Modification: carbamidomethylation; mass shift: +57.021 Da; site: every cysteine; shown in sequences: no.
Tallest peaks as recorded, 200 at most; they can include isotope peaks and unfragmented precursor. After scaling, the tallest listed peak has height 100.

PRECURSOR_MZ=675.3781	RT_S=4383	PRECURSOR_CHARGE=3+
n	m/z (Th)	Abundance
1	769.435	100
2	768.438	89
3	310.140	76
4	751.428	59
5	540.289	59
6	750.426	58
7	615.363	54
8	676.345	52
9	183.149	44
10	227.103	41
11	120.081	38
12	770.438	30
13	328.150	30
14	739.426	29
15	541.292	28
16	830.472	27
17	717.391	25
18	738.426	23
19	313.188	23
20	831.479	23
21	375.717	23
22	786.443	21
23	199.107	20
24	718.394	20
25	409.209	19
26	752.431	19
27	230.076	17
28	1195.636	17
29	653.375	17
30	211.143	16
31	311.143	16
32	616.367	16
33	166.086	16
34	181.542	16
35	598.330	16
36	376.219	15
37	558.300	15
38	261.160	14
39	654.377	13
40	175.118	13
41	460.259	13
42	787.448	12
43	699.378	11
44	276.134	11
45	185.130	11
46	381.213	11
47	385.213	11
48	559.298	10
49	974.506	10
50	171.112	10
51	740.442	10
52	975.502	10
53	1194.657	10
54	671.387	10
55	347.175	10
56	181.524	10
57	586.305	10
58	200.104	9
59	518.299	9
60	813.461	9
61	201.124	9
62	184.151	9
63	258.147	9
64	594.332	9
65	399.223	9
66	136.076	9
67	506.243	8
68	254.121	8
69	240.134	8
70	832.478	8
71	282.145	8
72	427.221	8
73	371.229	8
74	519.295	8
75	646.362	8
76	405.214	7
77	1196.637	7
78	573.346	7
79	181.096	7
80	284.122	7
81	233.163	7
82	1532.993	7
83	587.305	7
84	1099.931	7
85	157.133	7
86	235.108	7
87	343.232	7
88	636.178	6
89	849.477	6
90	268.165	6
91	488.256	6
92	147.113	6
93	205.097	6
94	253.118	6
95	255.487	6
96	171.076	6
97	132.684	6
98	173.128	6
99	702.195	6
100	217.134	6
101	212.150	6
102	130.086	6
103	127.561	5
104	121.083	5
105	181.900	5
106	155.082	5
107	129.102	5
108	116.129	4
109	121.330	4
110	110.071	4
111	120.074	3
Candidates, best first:
  IAQFLSGIPETVPLST[Dehydrated]VNR	55%
  IAQFLSGIPETVPLS[Dehydrated]TVNR	30%
Positional isomers that this scan does not fully resolve.
Neutral mass: 2023.112 Da
Peak labels (first sequence): Imm-F = 120.081; Imm-F iso1 = 121.083; a2 = 157.133; y1 = 175.118; b2 = 185.130; int LSG-H2O = 240.134; int LSG = 258.147; int GIP = 268.165; int PET-H2O = 310.140; int PET-H2O iso1 = 311.143; b3 = 313.188; int PET = 328.150; int AQF = 347.175; int LSGI = 371.229; y7-H2O++ = 375.717; y7-H2O++ iso1 = 376.219; int PLST[Dehydrated] = 381.213; int FLSG = 405.214; int PETV = 427.221; b4 = 460.259; y5-H2O = 540.289; y5-H2O iso1 = 541.292; y5 = 558.300; y5 iso1 = 559.298; b5 = 573.346; y6-H2O = 653.375; y6-H2O iso1 = 654.377; y6 = 671.387; b7-H2O = 699.378; b7 = 717.391; b7 iso1 = 718.394; y7-H2O = 750.426; y7 = 768.438; b8-NH3 = 813.461; b8 = 830.472; b8 iso1 = 831.479; b8 iso2 = 832.478; y11 = 1194.657

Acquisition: This sample is of Mus musculus origin. The sample: material: liver extracellular matrix scaffold; genotype: wild type (Mfap2+/+ littermate); treatment: carbon tetrachloride (CCl4) injection; time: 8 weeks of CCl4; extract: decellularized insoluble matrix, in-solution digest. Digestion enzyme: trypsin. Mass spectrometer LTQ Orbitrap Elite, fragmentation HCD.